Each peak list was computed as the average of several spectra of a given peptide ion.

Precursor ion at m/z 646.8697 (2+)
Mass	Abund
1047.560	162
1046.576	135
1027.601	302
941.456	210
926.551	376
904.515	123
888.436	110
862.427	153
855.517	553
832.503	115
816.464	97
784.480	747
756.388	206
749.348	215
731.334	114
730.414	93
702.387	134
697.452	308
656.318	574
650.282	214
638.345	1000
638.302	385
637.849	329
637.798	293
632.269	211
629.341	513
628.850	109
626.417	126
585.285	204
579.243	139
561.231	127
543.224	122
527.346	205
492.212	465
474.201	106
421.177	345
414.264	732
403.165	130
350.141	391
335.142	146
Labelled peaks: 638.345 prec-17^2+ | 784.480 y8 | 414.264 y4 | 855.517 y9 | 492.212 b5-17 | 350.141 b3-17 | 926.551 y10 | 421.177 b4-17 | 637.849 prec-18^2+ | 697.452 y7 | 1027.601 y11 | 749.348 b8-17 | 650.282 b7-17 | 527.346 y5 | 862.427 b9-17 | 579.243 b6-17 | 626.417 y6
Likeliest peptide: QHTAASAVLPGLK
Chance of being right: 0.99
Not ruled out: nothing close
Bonds covered: 8 of 12

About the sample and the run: Sample origin: Zea mays. Acquired with CID fragmentation.